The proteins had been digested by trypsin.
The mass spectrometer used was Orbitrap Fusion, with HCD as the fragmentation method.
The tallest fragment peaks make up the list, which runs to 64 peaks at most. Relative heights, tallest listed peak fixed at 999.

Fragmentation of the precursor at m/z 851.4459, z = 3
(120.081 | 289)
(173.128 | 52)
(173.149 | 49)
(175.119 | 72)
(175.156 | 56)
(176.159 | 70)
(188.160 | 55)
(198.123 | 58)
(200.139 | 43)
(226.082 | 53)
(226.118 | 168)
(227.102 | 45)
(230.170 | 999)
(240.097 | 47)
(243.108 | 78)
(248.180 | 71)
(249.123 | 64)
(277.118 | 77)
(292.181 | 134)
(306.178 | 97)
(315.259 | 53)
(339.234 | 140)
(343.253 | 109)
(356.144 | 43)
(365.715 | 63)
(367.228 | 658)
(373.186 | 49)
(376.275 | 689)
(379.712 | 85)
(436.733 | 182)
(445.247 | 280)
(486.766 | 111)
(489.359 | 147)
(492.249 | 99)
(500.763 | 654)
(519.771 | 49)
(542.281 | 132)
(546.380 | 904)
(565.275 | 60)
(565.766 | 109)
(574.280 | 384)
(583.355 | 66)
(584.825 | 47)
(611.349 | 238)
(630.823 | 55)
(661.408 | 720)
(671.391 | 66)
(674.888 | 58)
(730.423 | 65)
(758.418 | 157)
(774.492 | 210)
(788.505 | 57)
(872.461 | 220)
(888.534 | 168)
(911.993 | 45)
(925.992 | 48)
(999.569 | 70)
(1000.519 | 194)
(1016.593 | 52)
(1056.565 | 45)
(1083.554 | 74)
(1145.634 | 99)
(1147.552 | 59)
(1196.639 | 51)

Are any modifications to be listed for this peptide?
Yes, list a TMT 6/10/11-plex tag on the N-terminus, oxidation on M7 and a TMT 6/10/11-plex tag on K17.

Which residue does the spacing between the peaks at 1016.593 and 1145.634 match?
The distance between the peaks is 129.041, which fits the residue mass of glutamate (E), 129.043.

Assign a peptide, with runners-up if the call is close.
(tmt)-HPFFNQM(ox)LFEQNIDGLK(tmt)
Match confidence: probable
Alternatives: nothing close

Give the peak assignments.
376.275 y1, 489.359 y2, 546.380 y3, 661.408 y4, 774.492 y5, 888.534 y6, 1016.593 y7, 1145.634 y8, 367.228 b1, 611.349 b3, 306.178 b3^2, 758.418 b4, 379.712 b4^2, 872.461 b5, 436.733 b5^2, 1000.519 b6, 500.763 b6^2, 1147.552 b7, 574.280 b7^2, 630.823 b8^2, 999.569 y7-NH3, 492.249 b6-NH3^2, 1083.554 b7-CH4SO, 565.275 b7-H2O^2, 565.766 b7-NH3^2, 1196.639 b8-CH4SO, 339.234 a1, 583.355 a3, 730.423 a4, 243.108 int NQ, 249.123 int FE-CO, 277.118 int FE, 120.081 imm F, 230.170 intact tag

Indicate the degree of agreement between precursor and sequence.
The error is -5.5 ppm relative to the theoretical m/z of 851.4506.